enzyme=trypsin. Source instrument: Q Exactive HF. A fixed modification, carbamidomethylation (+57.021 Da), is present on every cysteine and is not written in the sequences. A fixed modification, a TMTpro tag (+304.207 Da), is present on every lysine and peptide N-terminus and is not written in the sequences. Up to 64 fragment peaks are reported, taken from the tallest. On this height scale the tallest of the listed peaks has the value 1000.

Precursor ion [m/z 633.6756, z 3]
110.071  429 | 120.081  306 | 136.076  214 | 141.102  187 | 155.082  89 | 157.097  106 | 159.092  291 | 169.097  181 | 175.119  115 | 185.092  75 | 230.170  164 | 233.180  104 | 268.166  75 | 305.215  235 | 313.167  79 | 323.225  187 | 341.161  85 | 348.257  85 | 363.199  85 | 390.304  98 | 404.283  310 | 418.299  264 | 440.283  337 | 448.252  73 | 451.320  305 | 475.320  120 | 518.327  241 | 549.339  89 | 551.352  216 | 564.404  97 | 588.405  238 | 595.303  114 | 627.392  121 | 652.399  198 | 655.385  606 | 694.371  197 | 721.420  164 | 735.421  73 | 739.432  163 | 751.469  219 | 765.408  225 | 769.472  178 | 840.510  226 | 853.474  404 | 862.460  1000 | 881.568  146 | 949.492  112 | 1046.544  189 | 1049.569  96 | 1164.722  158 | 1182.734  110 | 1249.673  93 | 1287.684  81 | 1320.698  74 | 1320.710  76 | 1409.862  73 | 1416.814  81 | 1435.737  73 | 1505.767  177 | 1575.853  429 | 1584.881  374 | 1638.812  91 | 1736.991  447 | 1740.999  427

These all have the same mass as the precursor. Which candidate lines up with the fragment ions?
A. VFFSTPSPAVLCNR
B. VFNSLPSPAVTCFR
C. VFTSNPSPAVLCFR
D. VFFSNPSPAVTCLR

C
Matches (b and y ions) = 3 for A, 3 for B, 12 for C and 3 for D.

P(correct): 0.99
Ion assignments: immonium F at 120.081, y1 at 175.119, int. PAV at 268.166, cleaved tag at 305.215, b1 at 404.283, b2 at 551.352, y4 at 595.303, b3 at 652.399, y5 at 694.371, b4-H2O at 721.420, b4 at 739.432, y6 at 765.408, b5 at 853.474, y7 at 862.460, y8 at 949.492, y9 at 1046.544, b10-NH3 at 1287.684